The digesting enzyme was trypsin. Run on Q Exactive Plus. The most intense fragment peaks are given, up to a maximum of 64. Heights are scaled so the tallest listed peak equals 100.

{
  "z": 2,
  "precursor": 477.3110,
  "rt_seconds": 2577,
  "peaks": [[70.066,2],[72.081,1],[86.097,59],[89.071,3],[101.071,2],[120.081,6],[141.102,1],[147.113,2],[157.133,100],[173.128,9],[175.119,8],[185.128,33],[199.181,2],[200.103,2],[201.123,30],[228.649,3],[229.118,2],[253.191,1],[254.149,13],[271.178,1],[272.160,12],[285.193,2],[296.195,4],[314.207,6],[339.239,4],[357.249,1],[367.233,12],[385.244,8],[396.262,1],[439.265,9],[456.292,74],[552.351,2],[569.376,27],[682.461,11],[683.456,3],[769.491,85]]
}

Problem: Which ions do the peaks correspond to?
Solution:
| m/z | ion |
|---|---|
| 175.119 | y1 |
| 456.292 | y4 |
| 228.649 | y4 2+ |
| 569.376 | y5 |
| 285.193 | y5 2+ |
| 682.461 | y6 |
| 769.491 | y7 |
| 185.128 | b2 |
| 272.160 | b3 |
| 385.244 | b4 |
| 271.178 | y2-NH3 |
| 439.265 | y4-NH3 |
| 552.351 | y5-NH3 |
| 254.149 | b3-H2O |
| 367.233 | b4-H2O |
| 157.133 | a2 |
| 357.249 | a4 |
| 173.128 | internal IS-CO |
| 201.123 | internal IS |
| 296.195 | internal ISL-H2O |
| 314.207 | internal ISL |
| 70.066 | imm. P |
| 86.097 | imm. L/I |

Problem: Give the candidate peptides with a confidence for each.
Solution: AISLLPALR
Probability correct: 99%
Other candidates: none in contention